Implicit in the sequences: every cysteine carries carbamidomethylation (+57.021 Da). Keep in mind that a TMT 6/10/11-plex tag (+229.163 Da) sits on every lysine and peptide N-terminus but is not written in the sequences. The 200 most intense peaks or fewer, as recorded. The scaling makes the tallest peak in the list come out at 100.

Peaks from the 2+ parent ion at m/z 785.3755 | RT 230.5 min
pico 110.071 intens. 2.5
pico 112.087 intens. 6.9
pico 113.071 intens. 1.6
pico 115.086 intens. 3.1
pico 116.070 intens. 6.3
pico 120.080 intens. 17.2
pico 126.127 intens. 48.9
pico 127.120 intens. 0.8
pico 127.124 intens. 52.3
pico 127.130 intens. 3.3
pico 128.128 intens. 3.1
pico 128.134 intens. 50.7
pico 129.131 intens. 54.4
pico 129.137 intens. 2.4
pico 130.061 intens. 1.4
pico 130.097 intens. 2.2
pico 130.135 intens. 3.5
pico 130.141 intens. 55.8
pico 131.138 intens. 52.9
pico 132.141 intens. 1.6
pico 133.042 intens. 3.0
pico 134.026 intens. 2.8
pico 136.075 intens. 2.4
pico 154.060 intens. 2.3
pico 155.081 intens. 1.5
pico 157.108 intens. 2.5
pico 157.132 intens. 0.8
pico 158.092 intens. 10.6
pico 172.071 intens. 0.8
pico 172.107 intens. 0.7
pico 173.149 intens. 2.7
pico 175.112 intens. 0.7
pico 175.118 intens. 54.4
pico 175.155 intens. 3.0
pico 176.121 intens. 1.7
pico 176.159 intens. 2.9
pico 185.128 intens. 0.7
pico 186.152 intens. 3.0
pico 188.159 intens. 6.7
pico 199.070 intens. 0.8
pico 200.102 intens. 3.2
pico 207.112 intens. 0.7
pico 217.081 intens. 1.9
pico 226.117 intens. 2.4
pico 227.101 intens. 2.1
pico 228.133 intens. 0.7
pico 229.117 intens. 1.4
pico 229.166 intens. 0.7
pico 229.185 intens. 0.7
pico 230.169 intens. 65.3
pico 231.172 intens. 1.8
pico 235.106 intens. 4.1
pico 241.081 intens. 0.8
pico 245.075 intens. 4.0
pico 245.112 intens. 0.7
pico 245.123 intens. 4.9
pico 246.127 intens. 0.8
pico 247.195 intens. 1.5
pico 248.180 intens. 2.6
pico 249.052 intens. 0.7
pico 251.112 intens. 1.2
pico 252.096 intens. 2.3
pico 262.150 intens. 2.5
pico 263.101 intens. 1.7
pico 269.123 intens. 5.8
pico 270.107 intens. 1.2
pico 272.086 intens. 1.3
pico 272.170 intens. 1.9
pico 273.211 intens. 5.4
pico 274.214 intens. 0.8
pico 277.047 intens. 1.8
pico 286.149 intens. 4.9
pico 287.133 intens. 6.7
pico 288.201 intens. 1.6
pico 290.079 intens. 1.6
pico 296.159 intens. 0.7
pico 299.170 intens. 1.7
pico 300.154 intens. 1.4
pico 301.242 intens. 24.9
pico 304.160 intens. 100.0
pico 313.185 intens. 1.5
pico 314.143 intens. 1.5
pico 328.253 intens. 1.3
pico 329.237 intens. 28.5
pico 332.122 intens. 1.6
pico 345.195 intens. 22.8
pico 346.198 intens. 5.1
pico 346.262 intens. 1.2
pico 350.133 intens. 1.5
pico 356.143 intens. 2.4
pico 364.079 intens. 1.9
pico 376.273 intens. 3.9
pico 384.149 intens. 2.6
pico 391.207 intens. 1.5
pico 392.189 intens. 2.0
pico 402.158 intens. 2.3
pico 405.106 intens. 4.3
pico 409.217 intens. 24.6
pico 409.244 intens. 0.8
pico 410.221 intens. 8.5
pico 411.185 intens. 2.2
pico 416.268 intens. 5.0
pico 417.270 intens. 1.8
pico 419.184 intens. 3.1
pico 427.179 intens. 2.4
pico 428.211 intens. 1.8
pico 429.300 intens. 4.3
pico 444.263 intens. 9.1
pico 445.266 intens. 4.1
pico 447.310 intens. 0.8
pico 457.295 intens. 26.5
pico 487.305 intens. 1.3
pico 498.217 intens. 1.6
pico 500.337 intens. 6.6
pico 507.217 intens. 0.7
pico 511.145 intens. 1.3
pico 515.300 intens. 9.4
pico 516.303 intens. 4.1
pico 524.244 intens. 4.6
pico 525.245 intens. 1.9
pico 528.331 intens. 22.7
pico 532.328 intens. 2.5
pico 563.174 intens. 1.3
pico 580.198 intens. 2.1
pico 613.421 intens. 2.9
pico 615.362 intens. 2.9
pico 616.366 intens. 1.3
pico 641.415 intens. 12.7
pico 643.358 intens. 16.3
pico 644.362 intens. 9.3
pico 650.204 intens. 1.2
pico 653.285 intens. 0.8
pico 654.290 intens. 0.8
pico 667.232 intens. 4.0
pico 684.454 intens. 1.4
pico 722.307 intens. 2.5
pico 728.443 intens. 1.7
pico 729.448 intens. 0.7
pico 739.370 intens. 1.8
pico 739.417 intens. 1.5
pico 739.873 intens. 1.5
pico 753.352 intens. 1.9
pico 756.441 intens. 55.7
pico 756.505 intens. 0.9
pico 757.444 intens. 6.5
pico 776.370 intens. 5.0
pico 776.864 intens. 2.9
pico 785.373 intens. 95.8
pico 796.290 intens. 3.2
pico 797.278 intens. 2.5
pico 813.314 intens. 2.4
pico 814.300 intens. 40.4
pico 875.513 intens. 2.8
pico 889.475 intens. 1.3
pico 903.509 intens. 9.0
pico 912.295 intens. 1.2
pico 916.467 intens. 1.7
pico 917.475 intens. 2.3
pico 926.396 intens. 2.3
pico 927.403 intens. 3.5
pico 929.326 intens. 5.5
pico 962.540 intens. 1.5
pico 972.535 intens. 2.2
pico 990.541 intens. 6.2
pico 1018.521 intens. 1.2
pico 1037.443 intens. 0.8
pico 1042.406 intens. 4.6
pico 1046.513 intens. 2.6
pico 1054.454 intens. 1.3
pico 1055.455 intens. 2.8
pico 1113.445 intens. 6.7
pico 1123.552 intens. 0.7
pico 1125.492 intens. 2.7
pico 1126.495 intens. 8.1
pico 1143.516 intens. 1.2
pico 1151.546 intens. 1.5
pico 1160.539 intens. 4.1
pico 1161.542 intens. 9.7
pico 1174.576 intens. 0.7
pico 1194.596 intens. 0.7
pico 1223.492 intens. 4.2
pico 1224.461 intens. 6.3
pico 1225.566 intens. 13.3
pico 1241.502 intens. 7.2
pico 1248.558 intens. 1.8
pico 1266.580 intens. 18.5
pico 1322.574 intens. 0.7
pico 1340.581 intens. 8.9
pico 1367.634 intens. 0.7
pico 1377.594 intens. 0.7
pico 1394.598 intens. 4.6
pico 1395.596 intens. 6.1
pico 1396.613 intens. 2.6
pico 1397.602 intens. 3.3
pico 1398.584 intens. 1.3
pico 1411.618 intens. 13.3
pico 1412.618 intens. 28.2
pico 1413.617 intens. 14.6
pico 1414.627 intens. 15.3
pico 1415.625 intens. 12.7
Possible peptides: unidentified
Observed mass: 1568.736 Da

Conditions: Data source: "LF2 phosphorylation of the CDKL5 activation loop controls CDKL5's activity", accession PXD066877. Sampled organism(s): Chlamydomonas reinhardtii. The study asks how the kinase CDKL5 (LF5) is activated by LF2 and how its loss changes cilia in Chlamydomonas. Purified flagella from wild type and lf5 mutant cells, along with CDKL5 mutant and rescued strains, were compared by TMT-labelled proteomics and phosphoproteomics. Each run holds a TMT mix of several strains. Experimental condition: method: TMT 6-plex, Q Exactive Plus. The proteins had been digested by trypsin. MS2 fragmentation method: HCD.